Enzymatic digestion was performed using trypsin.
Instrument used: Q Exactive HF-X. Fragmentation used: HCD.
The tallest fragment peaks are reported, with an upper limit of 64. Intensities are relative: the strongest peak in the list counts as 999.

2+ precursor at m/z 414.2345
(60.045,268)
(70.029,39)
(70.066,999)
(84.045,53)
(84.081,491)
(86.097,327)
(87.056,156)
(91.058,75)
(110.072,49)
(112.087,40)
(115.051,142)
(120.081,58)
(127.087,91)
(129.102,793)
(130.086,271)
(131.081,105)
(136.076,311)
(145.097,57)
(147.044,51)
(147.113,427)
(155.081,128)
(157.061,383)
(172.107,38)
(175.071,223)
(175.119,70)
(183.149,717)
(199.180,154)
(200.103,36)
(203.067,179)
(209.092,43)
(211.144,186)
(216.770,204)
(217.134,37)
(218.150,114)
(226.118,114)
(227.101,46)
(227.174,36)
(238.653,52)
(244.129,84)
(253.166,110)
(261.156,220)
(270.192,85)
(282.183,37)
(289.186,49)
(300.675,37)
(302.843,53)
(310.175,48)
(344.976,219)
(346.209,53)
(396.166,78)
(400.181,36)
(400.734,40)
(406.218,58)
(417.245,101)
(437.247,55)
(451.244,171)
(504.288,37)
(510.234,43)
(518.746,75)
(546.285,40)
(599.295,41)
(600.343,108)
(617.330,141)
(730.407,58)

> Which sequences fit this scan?
1. LPAQEAAK (strong)

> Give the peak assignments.
imm(P) (70.066); imm(E-H2O) (84.045); imm(K-NH3) (84.081); imm(L/I) (86.097); y1-H2O (129.102); y1-NH3 (130.086); y1 (147.113); a2 (183.149); b2 (211.144); y2 (218.150); b3 (282.183); y3 (289.186); int AQEA (400.181); y5 (546.285); y6 (617.330)